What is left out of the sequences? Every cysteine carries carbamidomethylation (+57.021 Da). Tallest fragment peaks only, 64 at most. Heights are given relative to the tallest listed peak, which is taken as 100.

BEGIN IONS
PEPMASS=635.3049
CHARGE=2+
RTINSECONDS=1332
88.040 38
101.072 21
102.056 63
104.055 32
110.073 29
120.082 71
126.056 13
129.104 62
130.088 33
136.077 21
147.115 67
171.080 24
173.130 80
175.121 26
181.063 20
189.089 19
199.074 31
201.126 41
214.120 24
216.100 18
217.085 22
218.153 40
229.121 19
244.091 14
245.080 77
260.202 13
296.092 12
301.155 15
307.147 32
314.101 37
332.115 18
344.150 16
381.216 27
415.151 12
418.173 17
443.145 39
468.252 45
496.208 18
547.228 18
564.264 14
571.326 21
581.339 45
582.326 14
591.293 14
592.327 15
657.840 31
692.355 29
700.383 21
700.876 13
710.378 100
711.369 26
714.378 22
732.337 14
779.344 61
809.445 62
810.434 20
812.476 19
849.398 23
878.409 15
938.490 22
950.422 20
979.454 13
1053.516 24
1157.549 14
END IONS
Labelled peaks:
m/z 88.04: imm. D
m/z 102.06: a1
m/z 129.10: y1-H2O
m/z 130.09: y1-NH3
m/z 136.08: imm. Y
m/z 147.12: y1
m/z 189.09: a2
m/z 199.07: b2-H2O
m/z 201.13: y2-NH3
m/z 217.09: b2
m/z 218.15: y2
m/z 229.12: int EV
m/z 245.08: int DE
m/z 314.10: b3-H2O
m/z 332.12: b3
m/z 344.15: int DEV
m/z 381.22: y3
m/z 443.15: b4-H2O
m/z 468.25: y4
m/z 581.34: y5
m/z 692.36: y6-H2O
m/z 710.38: y6
m/z 809.45: y7
m/z 938.49: y8
m/z 1053.52: y9
Putative peptide: ESDEVELSYAK
Estimated probability: 99%
PTMs: none
Mass error: +14.2 ppm
Backbone bonds with an ion: 9 of 10
Protein match: Heterogeneous nuclear ribonucleoprotein U (HNRNPU, Q00839)
Residues: 413-423
Precursor neutral mass: 1268.595 Da
Specificity: one end was not made by the enzyme
Order taken from the database: E1-S2

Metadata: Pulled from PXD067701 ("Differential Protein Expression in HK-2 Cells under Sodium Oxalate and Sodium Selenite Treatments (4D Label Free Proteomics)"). The biological source of the sample is Homo sapiens. Conditions of this sample: strain: HK-2; material: cells; treatment: sodium oxalate. The protease used was trypsin. Data were collected with HCD fragmentation on Q Exactive.